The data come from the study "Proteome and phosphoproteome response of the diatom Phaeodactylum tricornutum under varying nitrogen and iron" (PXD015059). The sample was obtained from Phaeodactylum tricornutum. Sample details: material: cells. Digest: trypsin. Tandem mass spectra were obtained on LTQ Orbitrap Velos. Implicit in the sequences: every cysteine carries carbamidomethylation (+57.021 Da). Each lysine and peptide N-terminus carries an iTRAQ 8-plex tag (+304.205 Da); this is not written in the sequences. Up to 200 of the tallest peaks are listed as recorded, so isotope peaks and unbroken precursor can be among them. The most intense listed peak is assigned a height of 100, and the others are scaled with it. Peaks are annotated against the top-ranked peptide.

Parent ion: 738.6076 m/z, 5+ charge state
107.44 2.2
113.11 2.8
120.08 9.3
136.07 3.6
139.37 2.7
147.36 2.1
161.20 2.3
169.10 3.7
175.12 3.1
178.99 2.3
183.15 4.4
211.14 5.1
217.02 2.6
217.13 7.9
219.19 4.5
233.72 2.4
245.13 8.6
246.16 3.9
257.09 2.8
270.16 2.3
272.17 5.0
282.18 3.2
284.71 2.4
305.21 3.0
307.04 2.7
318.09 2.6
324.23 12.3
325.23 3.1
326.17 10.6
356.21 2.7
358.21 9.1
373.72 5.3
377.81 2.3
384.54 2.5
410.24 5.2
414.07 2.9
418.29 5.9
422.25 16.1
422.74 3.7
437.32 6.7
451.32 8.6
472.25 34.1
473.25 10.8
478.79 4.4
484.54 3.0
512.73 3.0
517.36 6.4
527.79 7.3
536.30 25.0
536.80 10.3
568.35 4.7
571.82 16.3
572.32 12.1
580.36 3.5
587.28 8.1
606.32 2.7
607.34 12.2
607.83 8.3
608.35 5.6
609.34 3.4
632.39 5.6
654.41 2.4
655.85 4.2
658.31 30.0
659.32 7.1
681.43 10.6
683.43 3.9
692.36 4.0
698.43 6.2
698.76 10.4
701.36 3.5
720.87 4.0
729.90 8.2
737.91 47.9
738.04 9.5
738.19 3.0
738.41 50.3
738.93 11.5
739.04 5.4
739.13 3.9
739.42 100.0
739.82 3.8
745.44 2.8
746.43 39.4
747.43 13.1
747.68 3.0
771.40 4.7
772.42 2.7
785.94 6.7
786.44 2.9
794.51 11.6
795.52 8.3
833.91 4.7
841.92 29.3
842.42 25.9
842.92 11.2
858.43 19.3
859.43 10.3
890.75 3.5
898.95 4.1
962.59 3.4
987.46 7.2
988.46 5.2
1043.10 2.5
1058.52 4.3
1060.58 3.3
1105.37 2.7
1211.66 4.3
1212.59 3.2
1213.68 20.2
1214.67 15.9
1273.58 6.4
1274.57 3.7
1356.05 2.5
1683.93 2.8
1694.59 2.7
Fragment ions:
- 175.12: y1 +R
- 246.16: y2 +A
- 472.25: y4 +PE
- 587.28: y5 +D
- 658.31: y6 +A
- 771.40: y7 +I
- 858.43: y8 +S
- 987.46: y9 +E
- 1058.52: y10 +A
- 1273.58: y12 +TN
- 841.92: y16++
- 418.29: b1 +L
- 517.36: b2 +V
- 632.39: b3 +D
- 746.43: b4 +N
- 1213.68: b9
- 324.23: internal LPL
- 326.17: internal PLD
- 358.21: internal PFL
- 410.24: internal PALQ
- 681.43: internal PFLPLL
- 305.21: tag ion
- 113.11: reporter ion
- 325.23: internal LPL isotope
- 473.25: y4 isotope
- 659.32: y6 isotope
- 747.43: b4 isotope
- 842.42: y16++ isotope
- 842.92: y16++ 2nd isotope
- 859.43: y8 isotope
- 988.46: y9 isotope
- 1214.67: b9 isotope
Candidate: LVDNPLDAAPFLPLLLPALQTNAESIADPEAR
Reliability: 99%
Mods: only the fixed ones; Cleavages seen: 16 of 31; Observed mass: 3688.002 Da; Order not shown by the fragments: P5-A9, P10-L16, P17-Q20, T21-N22, P29-E30